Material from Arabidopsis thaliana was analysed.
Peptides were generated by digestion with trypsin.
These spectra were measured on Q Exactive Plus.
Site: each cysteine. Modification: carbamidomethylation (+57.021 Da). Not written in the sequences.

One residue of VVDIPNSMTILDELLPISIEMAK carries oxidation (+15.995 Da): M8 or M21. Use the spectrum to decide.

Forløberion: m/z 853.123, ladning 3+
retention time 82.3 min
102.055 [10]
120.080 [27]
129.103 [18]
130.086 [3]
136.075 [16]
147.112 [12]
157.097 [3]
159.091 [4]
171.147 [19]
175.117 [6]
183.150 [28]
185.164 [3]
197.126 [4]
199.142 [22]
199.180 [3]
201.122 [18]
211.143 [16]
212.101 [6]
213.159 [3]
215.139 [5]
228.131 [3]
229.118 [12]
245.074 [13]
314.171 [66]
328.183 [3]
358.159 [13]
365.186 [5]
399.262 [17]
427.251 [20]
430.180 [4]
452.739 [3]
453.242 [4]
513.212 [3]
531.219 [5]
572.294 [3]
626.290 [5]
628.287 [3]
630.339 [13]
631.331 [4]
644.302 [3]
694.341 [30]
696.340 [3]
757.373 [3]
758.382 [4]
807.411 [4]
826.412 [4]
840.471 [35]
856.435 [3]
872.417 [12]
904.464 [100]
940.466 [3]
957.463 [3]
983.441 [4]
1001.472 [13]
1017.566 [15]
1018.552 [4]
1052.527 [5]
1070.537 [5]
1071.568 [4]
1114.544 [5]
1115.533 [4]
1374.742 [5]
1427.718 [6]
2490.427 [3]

The modification resides on M21; written in full, VVDIPNSMTILDELLPISIEM[+15.9949]AK. Take y6+ at 694.341, y8+ at 904.464 and y9+ at 1017.566: this evidence fits M21 and not M8.

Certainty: high
Fragment assignments: 147.11 -> y1+, 365.19 -> y3+, 694.34 -> y6+, 807.41 -> y7+, 904.46 -> y8+, 452.74 -> y8++, 1017.57 -> y9+, 630.34 -> y11++, 1374.74 -> y12+, 199.14 -> b2+, 314.17 -> b3+, 427.25 -> b4+, 856.44 -> b8+, 957.46 -> b9+, 1070.54 -> b10+, 1427.72 -> b13+, 129.10 -> y1-H2O+, 130.09 -> y1-NH3+, 201.12 -> y2-NH3+, 840.47 -> y8-CH4SO+, 1052.53 -> b10-H2O+, 171.15 -> a2+, 183.15 -> int. IP-CO, 197.13 -> int. TI-H2O, 211.14 -> int. IP, 212.10 -> int. PN, 215.14 -> int. TI, 229.12 -> int. DI, 245.07 -> int. DE, 328.18 -> int. VDI, 358.16 -> int. LDE, 531.22 -> int. PNSMT, 644.30 -> int. PNSMTI, 102.06 -> imm E